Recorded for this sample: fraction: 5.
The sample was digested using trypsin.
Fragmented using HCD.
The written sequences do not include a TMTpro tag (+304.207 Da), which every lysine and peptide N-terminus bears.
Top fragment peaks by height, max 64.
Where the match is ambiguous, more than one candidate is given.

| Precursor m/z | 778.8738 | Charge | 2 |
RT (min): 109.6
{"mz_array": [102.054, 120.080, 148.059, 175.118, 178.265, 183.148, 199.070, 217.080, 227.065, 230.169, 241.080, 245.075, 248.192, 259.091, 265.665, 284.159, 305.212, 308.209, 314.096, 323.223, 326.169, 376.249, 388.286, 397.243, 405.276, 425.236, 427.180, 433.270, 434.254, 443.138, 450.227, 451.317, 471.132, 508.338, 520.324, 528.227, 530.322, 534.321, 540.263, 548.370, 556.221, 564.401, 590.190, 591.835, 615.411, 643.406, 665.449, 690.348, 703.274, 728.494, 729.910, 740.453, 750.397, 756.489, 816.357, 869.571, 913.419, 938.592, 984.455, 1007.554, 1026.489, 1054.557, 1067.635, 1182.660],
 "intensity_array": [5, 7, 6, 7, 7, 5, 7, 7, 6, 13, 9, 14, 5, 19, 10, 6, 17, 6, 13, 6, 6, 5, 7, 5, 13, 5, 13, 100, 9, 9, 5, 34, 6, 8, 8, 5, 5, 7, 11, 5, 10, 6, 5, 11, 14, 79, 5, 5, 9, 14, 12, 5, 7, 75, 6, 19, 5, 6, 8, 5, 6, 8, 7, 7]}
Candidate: QPLLLS[Phospho]EDEE (very high, 99%)
PTMs: phosphorylation on S6; Formula: C58[13C]7H107N12[15N]2O27P; Precursor mass error: -0.8 ppm; Share of listed intensity explained: 57%; Precursor neutral mass: 1555.733 Da; Peptide ends: one end was not made by the enzyme; Order taken from the database: S6-E9
Peak identities:
y1: 148.059
b1: 433.270
b2: 530.322
b3: 643.406
b4: 756.489
b5: 869.571
y2-18: 259.091
y5-98: 590.190
y6-98: 703.274
y7-98: 816.357
y9-98: 1026.489
b6-98: 938.592
b7-98: 1067.635
b8-98: 1182.660
a1: 405.276
a3: 615.411
a4: 728.494
int. ED-28: 217.080
int. ED-18: 227.065
int. ED: 245.075
Imm-E: 102.054
cleaved tag: 305.212